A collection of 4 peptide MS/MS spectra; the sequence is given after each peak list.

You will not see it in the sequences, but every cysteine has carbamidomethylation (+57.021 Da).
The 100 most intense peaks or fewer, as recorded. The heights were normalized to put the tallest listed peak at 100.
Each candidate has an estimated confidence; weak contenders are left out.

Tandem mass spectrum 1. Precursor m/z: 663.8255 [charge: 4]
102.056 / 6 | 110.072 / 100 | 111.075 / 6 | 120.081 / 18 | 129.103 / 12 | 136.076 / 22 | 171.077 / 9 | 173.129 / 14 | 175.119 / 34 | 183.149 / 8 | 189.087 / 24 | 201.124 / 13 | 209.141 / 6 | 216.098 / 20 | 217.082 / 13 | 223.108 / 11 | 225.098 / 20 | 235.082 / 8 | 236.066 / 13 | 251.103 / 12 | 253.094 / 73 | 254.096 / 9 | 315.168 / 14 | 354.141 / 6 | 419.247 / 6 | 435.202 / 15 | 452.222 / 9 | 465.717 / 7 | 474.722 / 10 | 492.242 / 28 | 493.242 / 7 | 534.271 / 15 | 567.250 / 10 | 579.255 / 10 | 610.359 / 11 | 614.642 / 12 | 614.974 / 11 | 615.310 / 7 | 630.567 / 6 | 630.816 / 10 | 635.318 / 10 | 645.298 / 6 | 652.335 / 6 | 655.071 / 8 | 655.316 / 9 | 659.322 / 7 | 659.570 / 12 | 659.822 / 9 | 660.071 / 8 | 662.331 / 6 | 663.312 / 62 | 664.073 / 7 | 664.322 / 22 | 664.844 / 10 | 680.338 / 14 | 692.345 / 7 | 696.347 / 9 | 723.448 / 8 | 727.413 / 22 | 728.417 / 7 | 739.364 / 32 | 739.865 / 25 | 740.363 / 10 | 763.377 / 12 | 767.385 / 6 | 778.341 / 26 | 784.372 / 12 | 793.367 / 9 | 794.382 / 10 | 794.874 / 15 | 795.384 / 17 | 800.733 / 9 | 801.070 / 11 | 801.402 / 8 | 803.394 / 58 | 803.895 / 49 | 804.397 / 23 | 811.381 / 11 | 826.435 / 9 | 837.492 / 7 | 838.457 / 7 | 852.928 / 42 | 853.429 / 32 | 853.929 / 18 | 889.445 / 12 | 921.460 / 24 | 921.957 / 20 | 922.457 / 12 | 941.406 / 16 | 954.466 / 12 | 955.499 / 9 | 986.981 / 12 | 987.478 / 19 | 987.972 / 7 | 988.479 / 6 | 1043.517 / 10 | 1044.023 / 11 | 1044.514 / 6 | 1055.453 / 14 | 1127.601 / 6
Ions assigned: imm. H at 110.072; b2 at 253.094; y13(2+) at 803.394; y13(2+) iso1 at 803.895; y14(2+) at 852.928; y1 at 175.119; y14(2+) iso1 at 853.429; y12(2+) at 739.364; y4 at 492.242; y12(2+) iso1 at 739.865; y15(2+) at 921.460; internal ST at 189.087; y13(2+) iso2 at 804.397; imm. Y at 136.076; y15(2+) iso1 at 921.957; internal TN at 216.098; a2 at 225.098; y16(2+) iso1 at 987.478; y14(2+) iso2 at 853.929; imm. F at 120.081; y13-17(2+) at 794.874; b6 at 680.338; internal TNV at 315.168; y16(2+) at 986.981; precursor-17(4+) at 659.570; y15(3+) at 614.642; y15(2+) iso2 at 922.457; y8 at 954.466; y15(3+) iso1 at 614.974; y20(3+) iso1 at 801.070; b7 at 811.381; y17(2+) iso1 at 1044.023; b8(2+) at 474.722; y12(2+) iso2 at 740.363; b5 at 567.250; y13-18(2+) at 794.382; y17(2+) at 1043.517; b2 iso1 at 254.096; y20(3+) at 800.733; b7-18 at 793.367; precursor-17(4+) iso1 at 659.822; internal ST-18 at 171.077; precursor-17(4+) iso2 at 660.071; y20(3+) iso2 at 801.402; b2-18 at 235.082; y16(2+) iso2 at 987.972; b8-18(2+) at 465.717; precursor-18(4+) at 659.322; y15(3+) iso2 at 615.310; y4 iso1 at 493.242; b3 at 354.141; imm. E at 102.056; imm. H iso1 at 111.075; y16(2+) iso3 at 988.479
Peptide call: DHTNVLMHVQGYFRPHIDSTER (very high)
Elemental formula: C115H174N36O35S; Monoisotopic mass: 2651.2663 Da; Backbone bonds with an ion: 11 of 21; Residues whose order the peaks leave open: D1-H2, N4-V5, G11-R14, P15-D18, S19-E21

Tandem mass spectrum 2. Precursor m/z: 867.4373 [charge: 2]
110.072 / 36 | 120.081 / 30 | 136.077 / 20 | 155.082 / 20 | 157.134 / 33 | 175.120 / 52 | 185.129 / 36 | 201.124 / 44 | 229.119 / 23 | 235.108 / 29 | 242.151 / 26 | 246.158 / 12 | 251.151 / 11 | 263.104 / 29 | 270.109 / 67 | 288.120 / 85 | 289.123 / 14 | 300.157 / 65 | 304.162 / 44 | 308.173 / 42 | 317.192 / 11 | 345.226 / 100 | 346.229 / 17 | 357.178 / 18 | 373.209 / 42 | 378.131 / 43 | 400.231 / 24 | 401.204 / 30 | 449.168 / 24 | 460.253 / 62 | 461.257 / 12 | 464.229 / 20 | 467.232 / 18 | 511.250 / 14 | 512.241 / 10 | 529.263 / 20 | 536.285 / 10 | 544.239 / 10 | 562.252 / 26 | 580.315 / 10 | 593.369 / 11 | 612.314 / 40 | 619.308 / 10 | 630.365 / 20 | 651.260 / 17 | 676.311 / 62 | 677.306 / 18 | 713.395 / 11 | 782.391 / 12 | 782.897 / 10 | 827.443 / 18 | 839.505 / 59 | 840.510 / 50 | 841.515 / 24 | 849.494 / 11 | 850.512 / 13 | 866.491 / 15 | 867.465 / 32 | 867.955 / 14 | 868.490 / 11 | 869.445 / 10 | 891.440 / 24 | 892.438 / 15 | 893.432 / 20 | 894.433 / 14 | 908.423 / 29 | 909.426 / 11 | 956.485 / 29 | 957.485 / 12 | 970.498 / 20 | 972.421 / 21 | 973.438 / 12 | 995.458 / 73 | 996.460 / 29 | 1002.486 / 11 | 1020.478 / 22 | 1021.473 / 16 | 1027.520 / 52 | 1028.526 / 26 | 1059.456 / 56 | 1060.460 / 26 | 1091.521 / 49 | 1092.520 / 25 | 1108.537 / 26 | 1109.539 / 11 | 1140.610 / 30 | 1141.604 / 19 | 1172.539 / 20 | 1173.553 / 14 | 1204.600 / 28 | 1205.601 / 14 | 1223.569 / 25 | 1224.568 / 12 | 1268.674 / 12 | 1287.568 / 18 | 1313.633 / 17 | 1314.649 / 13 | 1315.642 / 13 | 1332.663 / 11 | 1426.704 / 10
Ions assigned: y1 at 175.120; y2 at 304.162; b3 at 308.173; imm. H at 110.072; y8 at 970.498; y11 at 1313.633; y13(2+) at 782.391; y12 at 1426.704; y7 at 869.445; y5 at 619.308; b5 at 536.285; y13(2+) iso1 at 782.897
Peptide call: IGHLDEVTHIISDER (high)
Elemental formula: C74H120N22O26; Monoisotopic mass: 1732.8744 Da; Backbone bonds with an ion: 9 of 14; Residues whose order the peaks leave open: I1-G2, E6-V7, H9-I10, I11-D13

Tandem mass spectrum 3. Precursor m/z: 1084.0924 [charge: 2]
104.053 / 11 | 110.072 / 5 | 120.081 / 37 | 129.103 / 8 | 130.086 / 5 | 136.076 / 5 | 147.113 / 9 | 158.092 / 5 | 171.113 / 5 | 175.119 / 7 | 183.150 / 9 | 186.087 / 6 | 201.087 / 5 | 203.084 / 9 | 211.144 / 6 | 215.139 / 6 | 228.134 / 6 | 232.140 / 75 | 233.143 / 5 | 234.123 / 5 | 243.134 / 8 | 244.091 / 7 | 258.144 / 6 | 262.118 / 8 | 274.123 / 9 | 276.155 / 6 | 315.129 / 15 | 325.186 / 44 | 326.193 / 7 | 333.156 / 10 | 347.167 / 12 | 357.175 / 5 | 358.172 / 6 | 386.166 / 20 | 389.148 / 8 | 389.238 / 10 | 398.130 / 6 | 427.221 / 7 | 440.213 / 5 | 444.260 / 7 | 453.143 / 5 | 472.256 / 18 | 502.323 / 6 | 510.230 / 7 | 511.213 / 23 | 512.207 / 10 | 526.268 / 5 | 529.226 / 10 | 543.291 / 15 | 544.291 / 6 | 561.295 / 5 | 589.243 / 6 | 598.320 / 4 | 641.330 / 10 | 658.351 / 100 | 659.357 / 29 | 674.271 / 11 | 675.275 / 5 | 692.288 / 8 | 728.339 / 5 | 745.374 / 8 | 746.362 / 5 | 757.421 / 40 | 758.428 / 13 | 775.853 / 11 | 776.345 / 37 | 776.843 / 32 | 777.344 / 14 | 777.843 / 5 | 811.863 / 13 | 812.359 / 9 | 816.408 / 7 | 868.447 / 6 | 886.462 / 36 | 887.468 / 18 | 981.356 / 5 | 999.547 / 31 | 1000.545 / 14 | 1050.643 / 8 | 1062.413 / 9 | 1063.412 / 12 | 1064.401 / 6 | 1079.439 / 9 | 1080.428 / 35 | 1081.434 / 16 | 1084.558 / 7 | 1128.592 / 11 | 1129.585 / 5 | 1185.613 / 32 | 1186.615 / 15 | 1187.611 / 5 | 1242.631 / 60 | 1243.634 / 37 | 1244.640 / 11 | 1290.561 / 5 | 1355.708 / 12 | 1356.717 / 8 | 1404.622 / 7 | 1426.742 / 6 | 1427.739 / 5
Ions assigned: imm. F at 120.081; b4 at 386.166; b3 at 315.129; y3 at 389.238; y1 at 147.113; y1-18 at 129.103; y4 at 502.323; y2 at 276.155; a4 at 358.172; y2-18 at 258.144; y1-17 at 130.086; b2 at 201.087; imm. H at 110.072
Peptide call: AENAVDFSGLIHQAIVILEK (high)
Elemental formula: C98H159N25O30; Monoisotopic mass: 2166.1685 Da; Backbone bonds with an ion: 7 of 19; Residues whose order the peaks leave open: A1-E2, V5-V16

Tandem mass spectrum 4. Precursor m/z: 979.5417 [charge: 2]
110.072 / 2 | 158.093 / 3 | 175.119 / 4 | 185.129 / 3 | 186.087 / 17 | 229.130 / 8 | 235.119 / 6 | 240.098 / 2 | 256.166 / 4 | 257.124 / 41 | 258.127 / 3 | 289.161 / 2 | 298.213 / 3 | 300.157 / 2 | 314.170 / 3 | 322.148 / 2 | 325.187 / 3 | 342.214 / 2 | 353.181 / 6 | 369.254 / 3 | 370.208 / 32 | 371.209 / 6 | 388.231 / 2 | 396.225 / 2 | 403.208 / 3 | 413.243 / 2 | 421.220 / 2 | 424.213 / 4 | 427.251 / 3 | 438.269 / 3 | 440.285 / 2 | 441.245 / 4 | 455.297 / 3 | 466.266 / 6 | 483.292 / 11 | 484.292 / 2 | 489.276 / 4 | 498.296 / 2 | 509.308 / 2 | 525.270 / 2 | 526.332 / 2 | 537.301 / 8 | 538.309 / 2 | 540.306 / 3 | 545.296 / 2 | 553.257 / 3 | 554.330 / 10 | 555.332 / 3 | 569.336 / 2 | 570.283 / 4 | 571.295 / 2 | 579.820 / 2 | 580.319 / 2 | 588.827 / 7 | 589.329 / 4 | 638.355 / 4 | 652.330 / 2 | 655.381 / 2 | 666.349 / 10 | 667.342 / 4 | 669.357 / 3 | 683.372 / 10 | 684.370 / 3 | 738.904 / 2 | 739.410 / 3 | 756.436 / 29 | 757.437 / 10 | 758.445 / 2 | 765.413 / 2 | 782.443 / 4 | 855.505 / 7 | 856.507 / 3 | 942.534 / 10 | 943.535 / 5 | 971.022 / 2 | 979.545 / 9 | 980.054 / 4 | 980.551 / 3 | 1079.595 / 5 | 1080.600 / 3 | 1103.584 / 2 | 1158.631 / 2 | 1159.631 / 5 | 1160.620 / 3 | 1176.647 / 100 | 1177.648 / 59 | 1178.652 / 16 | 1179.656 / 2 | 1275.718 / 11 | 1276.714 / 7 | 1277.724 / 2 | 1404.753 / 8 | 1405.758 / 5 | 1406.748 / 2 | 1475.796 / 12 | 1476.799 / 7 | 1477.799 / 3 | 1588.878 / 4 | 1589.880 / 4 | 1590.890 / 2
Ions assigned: y11 at 1176.647; y11 iso1 at 1177.648; b3 at 257.124; b4 at 370.208; y7 at 756.436; b2 at 186.087; y11 iso2 at 1178.652; y14 at 1475.796; y12 at 1275.718; b5 at 483.292; b6 at 554.330; b7 at 683.372; y9 at 942.534; y7 iso1 at 757.437; b7-17 at 666.349; precursor(2+) at 979.545; a3 at 229.130; y13 at 1404.753; b6-17 at 537.301; y14 iso1 at 1476.799; y12 iso1 at 1276.714; y8 at 855.505; y11(2+) at 588.827; b4-17 at 353.181; internal PH at 235.119; b4 iso1 at 371.209; b5-17 at 466.266; y10 at 1079.595; y13 iso1 at 1405.758; y9 iso1 at 943.535; y11-17 at 1159.631; y4 at 489.276; precursor(2+) iso1 at 980.054; y15 at 1588.878; y12(2+) at 638.355; y1 at 175.119; internal AAL at 256.166; y15 iso1 at 1589.880; b8 at 782.443; y11(2+) iso1 at 589.329; internal ALL at 298.213; y8 iso1 at 856.507; precursor(2+) iso2 at 980.551; b3 iso1 at 258.127; y7-17 at 739.410; a2 at 158.093; b7 iso1 at 684.370; internal LAE at 314.170; y10(2+) at 540.306; y14 iso2 at 1477.799; internal AL at 185.129; a5 at 455.297; y10 iso1 at 1080.600; b6 iso1 at 555.332; b5 iso1 at 484.292; a6 at 526.332; y11-17(2+) at 580.319; y11-18 at 1158.631; y11 iso3 at 1179.656; b8-17 at 765.413; y7 iso2 at 758.445; b3-17 at 240.098; internal VPHS at 421.220; a4 at 342.214; y15 iso2 at 1590.890; y12 iso2 at 1277.724; b6-17 iso1 at 538.309; y11-18(2+) at 579.820; b11 at 1103.584; imm. H at 110.072; a7 at 655.381; y2 at 289.161; internal PHS at 322.148; y3 at 388.231; precursor-17(2+) at 971.022; internal AEV at 300.157
Peptide call: NAALLAEVPHSVPAVTVNR (very high)
Elemental formula: C86H144N26O26; Monoisotopic mass: 1957.0745 Da; Backbone bonds with an ion: 15 of 18; Residues whose order the peaks leave open: N1-A2, P13-V15

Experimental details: The protease here was trypsin. These are HCD spectra acquired on Q Exactive HF.